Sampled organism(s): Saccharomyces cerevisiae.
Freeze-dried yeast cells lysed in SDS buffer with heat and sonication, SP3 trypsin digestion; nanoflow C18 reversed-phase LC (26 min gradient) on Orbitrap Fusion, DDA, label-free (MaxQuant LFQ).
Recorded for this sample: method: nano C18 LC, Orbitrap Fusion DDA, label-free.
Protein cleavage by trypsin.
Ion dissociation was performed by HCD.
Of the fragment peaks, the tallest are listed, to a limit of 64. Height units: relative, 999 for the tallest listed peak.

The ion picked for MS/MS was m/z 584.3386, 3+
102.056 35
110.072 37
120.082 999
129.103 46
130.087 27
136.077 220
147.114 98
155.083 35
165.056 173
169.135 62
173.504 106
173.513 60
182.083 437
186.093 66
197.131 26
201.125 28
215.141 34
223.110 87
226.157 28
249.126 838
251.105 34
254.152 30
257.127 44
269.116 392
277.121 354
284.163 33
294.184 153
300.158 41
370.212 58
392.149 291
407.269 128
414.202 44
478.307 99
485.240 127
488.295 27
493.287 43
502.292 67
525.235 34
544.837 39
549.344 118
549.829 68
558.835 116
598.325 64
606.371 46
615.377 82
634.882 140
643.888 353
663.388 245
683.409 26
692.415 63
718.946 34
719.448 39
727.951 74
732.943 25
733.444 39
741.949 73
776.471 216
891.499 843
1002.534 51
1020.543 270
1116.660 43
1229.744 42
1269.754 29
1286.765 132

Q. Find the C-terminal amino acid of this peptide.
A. Y, that is, tyrosine.

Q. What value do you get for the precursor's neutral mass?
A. 1749.994 Da [(m/z − 1.00728) × 3].

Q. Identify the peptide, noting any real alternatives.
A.
  ELGIHTRPVLLGPVSY (prob. 0.99)

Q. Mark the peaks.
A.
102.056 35 a1
110.072 37 imm(H)
120.082 999 unknown
129.103 46 unknown
130.087 27 unknown
136.077 220 imm(Y)
147.114 98 unknown
155.083 35 unknown
165.056 173 unknown
169.135 62 unknown
173.504 106 unknown
173.513 60 unknown
182.083 437 y1
186.093 66 unknown
197.131 26 unknown
201.125 28 unknown
215.141 34 a2
223.110 87 unknown
226.157 28 unknown
249.126 838 unknown
251.105 34 y2-H2O
254.152 30 int(GPV)
257.127 44 unknown
269.116 392 y2
277.121 354 unknown
284.163 33 int(PVS)
294.184 153 unknown
300.158 41 b3
370.212 58 unknown
392.149 291 unknown
407.269 128 unknown
414.202 44 unknown
478.307 99 unknown
485.240 127 unknown
488.295 27 unknown
493.287 43 b9-H2O²⁺
502.292 67 b9²⁺
525.235 34 unknown
544.837 39 unknown
549.344 118 unknown
549.829 68 b10-H2O²⁺
558.835 116 b10²⁺
598.325 64 unknown
606.371 46 b11-H2O²⁺
615.377 82 b11²⁺
634.882 140 b12-H2O²⁺
643.888 353 b12²⁺
663.388 245 unknown
683.409 26 b13-H2O²⁺
692.415 63 b13²⁺
718.946 34 unknown
719.448 39 unknown
727.951 74 unknown
732.943 25 b14-H2O²⁺
733.444 39 b14-H2O²⁺ 13C
741.949 73 b14²⁺
776.471 216 unknown
891.499 843 unknown
1002.534 51 unknown
1020.543 270 unknown
1116.660 43 b10
1229.744 42 b11
1269.754 29 unknown
1286.765 132 b12

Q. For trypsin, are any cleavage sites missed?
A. None present.

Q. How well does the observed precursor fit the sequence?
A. The computed m/z is 584.3332; the error is therefore +9.3 ppm.

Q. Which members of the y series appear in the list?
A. y1 and y2.

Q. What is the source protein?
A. 5-methyltetrahydropteroyltriglutamate--homocysteine methyltransferase (MET6, P05694), residues 156 to 171.